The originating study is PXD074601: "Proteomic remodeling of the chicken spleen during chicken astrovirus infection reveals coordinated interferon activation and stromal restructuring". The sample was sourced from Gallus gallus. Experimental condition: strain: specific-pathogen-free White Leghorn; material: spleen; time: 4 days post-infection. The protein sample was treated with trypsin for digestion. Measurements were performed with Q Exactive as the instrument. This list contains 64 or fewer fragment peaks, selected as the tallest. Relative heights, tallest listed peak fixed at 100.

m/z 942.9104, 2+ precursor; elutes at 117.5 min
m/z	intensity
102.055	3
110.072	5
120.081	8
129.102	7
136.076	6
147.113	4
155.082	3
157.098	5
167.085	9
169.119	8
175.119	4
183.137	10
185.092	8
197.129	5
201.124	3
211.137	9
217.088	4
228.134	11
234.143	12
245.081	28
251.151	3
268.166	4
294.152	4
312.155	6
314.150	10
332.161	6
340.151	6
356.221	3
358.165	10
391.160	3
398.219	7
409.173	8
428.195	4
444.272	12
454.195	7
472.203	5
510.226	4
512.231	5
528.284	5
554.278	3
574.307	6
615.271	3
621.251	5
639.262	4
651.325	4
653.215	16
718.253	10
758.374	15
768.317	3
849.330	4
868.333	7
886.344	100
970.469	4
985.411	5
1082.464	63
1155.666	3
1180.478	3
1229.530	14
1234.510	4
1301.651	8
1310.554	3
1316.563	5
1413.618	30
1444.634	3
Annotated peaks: 147.113 y1, 234.143 y2, 512.231 y4, 718.253 y6, 886.344 y8, 985.411 y9, 1082.464 y10, 1229.530 y11, 615.271 y11^2+, 1316.563 y12, 1413.618 y13, 358.165 b3, 472.203 b4, 129.102 y1-H2O, 868.333 y8-H2O, 340.151 b3-H2O, 454.195 b4-H2O, 639.262 b6-NH3, 102.055 a1, 157.098 int PS-CO, 185.092 int PS, 197.129 int PV, 228.134 int LN, 268.166 int VPA, 314.150 int PSF-H2O, 332.161 int PSF, 528.284 int PSFPV, 120.081 imm(F), 136.076 imm(Y)
Ranking:
  EDLNPSFPVPAGC[Methylthio]YDSK - 99%
Modified residues: methylthio (MMTS) blocking on C13
Calculated mass: 1883.8070 Da
From protein: Phospholipase B-like (PLBD1, A0A8V0Y3T8)
Position in protein: 518-534
Taxon: Gallus gallus
Neutral mass: 1883.806 Da
Residues the ladder does not order: E1-L3, P10-A11, G12-C13, Y14-D15